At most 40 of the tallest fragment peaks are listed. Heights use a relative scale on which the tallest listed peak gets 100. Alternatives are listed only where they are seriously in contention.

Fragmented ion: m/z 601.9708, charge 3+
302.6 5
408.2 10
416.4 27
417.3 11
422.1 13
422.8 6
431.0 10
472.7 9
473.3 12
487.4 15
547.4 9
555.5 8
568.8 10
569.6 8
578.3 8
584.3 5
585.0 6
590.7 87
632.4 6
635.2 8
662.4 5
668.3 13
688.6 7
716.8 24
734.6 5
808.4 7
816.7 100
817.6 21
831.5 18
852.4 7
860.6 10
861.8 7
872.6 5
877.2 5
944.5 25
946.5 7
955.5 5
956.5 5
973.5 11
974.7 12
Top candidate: TASIYNPIIYIM(ox)M(ox)NK
Confidence: 99%
Competing matches: n/a
Mods: oxidation on M12 and oxidation on M13
Error: -2.3 ppm
Share of listed intensity explained: 51%
Cleavages seen: 8 of 14
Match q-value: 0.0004
Observed mass: 1802.891 Da
Ion assignments:
ion	m/z
y13²⁺	816.7
y6²⁺	416.4
y7	944.5
y11²⁺	716.8
y6	831.5
b9²⁺	487.4
y5	668.3
b9	973.5
y3	408.2
b8²⁺	431.0
b10²⁺	568.8
y7²⁺	472.7
y9²⁺	578.3
y14²⁺	852.4
b9-H2O	955.5

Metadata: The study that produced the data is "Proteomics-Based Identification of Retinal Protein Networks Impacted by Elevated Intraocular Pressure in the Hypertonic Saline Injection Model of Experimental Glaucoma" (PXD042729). Species: Rattus norvegicus. Recorded for this sample: strain: Brown Norway; material: retina; health: ocular hypertension; treatment: hypertonic saline episcleral vein injection; time: 3 weeks after ocular hypertension. Protease for the digest: trypsin. Note that the instrument was LTQ Orbitrap Velos. Low-resolution MS/MS; allow 0.5 m/z on fragment masses.